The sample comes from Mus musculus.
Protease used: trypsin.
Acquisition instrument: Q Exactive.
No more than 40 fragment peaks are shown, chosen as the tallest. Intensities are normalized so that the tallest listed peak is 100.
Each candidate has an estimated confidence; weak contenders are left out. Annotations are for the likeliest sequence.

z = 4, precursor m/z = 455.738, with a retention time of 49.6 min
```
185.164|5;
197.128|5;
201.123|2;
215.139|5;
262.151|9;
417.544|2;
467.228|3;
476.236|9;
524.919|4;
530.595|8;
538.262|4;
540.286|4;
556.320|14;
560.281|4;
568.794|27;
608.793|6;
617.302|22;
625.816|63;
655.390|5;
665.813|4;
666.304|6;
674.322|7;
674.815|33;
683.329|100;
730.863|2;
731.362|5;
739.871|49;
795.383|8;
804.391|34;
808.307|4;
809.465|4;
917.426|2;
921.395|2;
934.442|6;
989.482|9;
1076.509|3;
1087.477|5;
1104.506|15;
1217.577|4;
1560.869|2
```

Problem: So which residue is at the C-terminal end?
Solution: R (arginine).

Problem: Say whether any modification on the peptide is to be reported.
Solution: No, none.

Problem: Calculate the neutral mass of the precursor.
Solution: Take the m/z, subtract 1.00728, multiply what remains by 4, and you get 1818.923 Da.

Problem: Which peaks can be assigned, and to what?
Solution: 262.151 -> y2 | 538.262 -> y4 | 476.236 -> y7(2+) | 540.286 -> y8(2+) | 568.794 -> y9(2+) | 625.816 -> y10(2+) | 417.544 -> y10(3+) | 683.329 -> y11(2+) | 739.871 -> y12(2+) | 804.391 -> y13(2+) | 934.442 -> y7-NH3 | 467.228 -> y7-H2O(2+) | 560.281 -> y9-NH3(2+) | 617.302 -> y10-NH3(2+) | 674.322 -> y11-H2O(2+) | 674.815 -> y11-NH3(2+) | 730.863 -> y12-H2O(2+) | 731.362 -> y12-NH3(2+) | 795.383 -> y13-H2O(2+) | 185.164 -> a2

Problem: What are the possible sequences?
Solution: {"LVEIDNGKQREFESR": "99%"}

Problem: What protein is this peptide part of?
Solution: Prelamin-A/C (Lmna, P48678), residues 226 to 240.